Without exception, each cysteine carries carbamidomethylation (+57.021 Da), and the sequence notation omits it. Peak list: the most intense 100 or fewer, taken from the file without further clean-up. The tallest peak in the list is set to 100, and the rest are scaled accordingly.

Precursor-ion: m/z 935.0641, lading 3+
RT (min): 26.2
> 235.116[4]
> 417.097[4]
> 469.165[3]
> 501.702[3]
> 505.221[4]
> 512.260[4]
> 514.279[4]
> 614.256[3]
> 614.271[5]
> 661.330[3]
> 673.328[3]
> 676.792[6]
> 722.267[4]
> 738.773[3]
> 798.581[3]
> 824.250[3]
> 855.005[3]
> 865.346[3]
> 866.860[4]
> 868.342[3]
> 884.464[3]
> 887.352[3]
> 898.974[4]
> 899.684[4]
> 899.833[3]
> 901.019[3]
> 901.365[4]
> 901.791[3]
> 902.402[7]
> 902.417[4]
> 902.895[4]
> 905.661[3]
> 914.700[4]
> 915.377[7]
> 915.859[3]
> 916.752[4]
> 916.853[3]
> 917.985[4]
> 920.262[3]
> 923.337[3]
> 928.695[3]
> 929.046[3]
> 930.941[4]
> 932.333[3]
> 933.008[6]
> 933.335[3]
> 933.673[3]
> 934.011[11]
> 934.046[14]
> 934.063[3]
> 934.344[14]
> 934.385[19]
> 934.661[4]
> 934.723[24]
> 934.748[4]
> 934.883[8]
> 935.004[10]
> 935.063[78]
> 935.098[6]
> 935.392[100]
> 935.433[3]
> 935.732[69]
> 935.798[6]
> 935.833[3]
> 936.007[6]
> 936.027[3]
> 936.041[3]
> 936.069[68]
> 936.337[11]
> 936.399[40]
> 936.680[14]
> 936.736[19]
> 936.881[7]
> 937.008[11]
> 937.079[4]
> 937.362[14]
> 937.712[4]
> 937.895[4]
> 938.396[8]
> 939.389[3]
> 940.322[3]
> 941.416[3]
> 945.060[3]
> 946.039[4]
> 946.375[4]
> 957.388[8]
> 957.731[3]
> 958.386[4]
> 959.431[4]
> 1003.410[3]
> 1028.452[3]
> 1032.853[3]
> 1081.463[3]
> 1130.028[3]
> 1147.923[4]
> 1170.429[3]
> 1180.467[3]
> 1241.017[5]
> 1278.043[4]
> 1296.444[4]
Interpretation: KTQPSMVSNPGSCSDPQPS[Phospho]PEMKPH (confidence 45%)
Precursor neutral mass: 2802.170 Da
Marked peaks: y2-18 = 235.116 | y8(2+) = 501.702 | y4 = 512.260 | y10(2+) = 614.271 | b6 = 673.328 | y16-98(2+) = 866.860 | y7-18 = 887.352 | precursor-98(3+) = 902.402 | y16(2+) = 915.859 | precursor-18(3+) = 929.046 | precursor(3+) = 935.063 | precursor(3+) isotope = 935.392 | precursor(3+) 2nd isotope = 935.732 | b18-17(2+) = 941.416

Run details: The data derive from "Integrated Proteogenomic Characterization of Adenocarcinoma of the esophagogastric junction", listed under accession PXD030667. The sample comes from Homo sapiens. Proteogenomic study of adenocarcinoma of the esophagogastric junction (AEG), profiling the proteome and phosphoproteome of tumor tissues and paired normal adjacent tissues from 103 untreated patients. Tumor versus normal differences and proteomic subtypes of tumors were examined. The peptides come from proteins digested with trypsin. The mass spectrometer was autoflex.